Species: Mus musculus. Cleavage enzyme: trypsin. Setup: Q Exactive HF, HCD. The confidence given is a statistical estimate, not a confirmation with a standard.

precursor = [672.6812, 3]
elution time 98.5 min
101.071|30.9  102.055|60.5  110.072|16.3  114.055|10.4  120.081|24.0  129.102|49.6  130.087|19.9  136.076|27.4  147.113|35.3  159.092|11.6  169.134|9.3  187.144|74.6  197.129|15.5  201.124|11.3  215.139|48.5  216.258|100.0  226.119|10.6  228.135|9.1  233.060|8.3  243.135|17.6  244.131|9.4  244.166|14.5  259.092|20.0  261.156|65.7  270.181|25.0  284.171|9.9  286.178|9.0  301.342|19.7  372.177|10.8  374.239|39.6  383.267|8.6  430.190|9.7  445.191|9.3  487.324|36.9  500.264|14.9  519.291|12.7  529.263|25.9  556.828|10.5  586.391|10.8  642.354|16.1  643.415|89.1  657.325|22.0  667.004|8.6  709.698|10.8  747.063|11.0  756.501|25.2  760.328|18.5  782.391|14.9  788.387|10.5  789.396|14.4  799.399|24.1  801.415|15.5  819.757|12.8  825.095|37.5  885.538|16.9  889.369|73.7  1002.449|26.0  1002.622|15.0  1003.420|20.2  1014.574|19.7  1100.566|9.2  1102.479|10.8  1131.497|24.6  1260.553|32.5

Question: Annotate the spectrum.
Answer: 101.071 is imm. Q, 102.055 is imm. E, 129.102 is y1-H2O, 130.087 is y1-NH3, 147.113 is y1, 215.139 is int. EI-CO, 228.135 is int. VQ, 233.060 is int. CE, 243.135 is int. EI, 244.131 is y2-NH3, 244.166 is y4^2, 259.092 is int. EE, 261.156 is y2, 270.181 is int. LGV, 372.177 is int. EIE, 374.239 is y3, 383.267 is int. LGVI, 430.190 is b4, 445.191 is b8^2, 487.324 is y4, 529.263 is b5, 586.391 is y5, 643.415 is y6, 657.325 is b6, 667.004 is precursor-NH3^3, 756.501 is y7, 760.328 is b7, 885.538 is y8, 889.369 is b8, 1002.449 is b9, 1014.574 is y9, 1131.497 is b10, 1260.553 is b11

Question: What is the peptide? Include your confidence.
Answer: {"KGDEVQCEIEELGVIINK": "99%"}

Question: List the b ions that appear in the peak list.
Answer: b4, b5, b6, b7, b8, b9, b10 and b11.

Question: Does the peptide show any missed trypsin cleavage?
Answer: Cleavage did not occur after K1; the total is 1.

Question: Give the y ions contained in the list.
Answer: y1, y2, y3, y4, y5, y6, y7, y8 and y9.